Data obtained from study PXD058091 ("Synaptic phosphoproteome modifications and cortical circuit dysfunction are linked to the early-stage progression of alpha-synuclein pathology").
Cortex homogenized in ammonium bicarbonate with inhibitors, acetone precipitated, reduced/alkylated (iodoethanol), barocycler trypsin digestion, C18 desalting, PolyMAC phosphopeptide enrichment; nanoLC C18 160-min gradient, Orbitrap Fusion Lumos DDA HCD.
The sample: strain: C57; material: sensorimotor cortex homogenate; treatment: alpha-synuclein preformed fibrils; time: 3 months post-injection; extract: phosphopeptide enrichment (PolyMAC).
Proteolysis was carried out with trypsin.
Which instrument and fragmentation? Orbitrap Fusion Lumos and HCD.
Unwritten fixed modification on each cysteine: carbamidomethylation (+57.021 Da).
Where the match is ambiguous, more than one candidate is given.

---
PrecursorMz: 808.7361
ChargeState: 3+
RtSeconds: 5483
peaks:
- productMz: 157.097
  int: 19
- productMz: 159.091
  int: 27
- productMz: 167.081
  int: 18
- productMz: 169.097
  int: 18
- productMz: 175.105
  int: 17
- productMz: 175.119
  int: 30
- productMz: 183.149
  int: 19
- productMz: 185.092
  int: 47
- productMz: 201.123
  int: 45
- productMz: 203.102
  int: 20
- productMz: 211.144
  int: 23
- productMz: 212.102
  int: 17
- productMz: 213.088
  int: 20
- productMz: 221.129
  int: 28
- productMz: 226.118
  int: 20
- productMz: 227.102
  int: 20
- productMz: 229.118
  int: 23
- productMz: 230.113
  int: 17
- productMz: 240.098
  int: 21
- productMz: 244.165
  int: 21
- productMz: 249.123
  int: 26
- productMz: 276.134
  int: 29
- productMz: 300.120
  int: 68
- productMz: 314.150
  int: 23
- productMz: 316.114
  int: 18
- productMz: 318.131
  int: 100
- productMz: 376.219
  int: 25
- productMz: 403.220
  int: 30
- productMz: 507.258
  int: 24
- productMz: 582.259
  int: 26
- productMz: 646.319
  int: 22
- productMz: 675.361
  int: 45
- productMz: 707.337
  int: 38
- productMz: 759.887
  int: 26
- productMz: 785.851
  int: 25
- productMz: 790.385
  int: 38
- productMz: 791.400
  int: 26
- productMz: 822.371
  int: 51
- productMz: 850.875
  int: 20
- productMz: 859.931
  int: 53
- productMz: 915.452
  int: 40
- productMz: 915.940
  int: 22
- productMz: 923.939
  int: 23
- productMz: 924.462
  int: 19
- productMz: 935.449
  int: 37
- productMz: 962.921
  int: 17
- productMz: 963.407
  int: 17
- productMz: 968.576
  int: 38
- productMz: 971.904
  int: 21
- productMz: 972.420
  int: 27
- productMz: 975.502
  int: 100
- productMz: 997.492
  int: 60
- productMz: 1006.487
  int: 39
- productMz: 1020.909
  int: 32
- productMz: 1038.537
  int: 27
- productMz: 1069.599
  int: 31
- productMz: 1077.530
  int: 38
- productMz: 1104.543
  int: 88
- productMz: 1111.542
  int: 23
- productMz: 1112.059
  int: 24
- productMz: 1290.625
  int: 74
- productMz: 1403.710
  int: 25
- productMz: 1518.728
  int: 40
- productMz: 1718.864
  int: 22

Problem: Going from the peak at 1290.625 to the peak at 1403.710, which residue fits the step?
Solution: Gap: 113.085 | Match: leucine or isoleucine (L/I) | Residue mass: 113.084

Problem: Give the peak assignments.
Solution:
175.119	y1
675.361	y6
790.385	y7
975.502	y9
1104.543	y10
1290.625	y11
1403.710	y12
1518.728	y13
1718.864	y15
859.931	y15 2+
997.492	y17 2+
1111.542	y19 2+
203.102	b2
318.131	b3
915.452	y16-NH3 2+
185.092	b2-H2O
300.120	b3-H2O
175.105	a2
201.123	internal TV
212.102	internal QT-H2O
229.118	internal DI
230.113	internal QT
276.134	internal FQ
159.091	W immonium

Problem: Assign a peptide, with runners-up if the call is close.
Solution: TTDIFQTVDLWEGKDMAAVQR
How sure: 99%

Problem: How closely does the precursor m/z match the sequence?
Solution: Theoretical m/z 808.7336; mass error +3.0 ppm.

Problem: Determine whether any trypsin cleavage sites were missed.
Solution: 1, on the C-terminal side of K14.